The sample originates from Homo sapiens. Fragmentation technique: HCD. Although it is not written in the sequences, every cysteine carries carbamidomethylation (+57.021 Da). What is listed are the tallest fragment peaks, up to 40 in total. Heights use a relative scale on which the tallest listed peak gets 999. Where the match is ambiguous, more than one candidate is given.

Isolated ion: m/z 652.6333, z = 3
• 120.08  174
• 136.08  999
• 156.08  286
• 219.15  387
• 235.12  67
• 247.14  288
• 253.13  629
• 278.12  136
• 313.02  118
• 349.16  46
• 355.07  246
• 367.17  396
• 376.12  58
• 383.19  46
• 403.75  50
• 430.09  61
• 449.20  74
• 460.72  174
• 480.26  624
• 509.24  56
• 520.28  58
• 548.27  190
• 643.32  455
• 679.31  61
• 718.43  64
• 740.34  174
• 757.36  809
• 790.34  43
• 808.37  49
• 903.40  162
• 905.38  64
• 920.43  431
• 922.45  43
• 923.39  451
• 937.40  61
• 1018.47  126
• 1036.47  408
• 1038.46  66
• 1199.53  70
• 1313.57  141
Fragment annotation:
- 120.08: Imm-F
- 136.08: Imm-Y
- 156.08: y1
- 219.15: a2
- 235.12: y2-H2O
- 247.14: b2
- 253.13: y2
- 278.12: int YN
- 349.16: y3-H2O
- 367.17: y3
- 376.12: int MED
- 449.20: b4
- 460.72: y7^2+
- 480.26: y4
- 520.28: a5
- 548.27: b5
- 643.32: y5
- 679.31: b6
- 740.34: y6-NH3
- 757.36: y6
- 903.40: y7-NH3
- 920.43: y7
- 923.39: b8
- 1036.47: b9
- 1199.53: b10
- 1313.57: b11
Likeliest peptide: VFSDVMEDLYNYINPH
Probability correct: 99%
Next best: none in contention
Modified residues: none
Elemental formula: C89H126N20O28S
Theoretical neutral mass: 1954.8771 Da
Bonds covered: 12 of 15
Order not shown by the fragments: V1-F2, S3-D4, E7-D8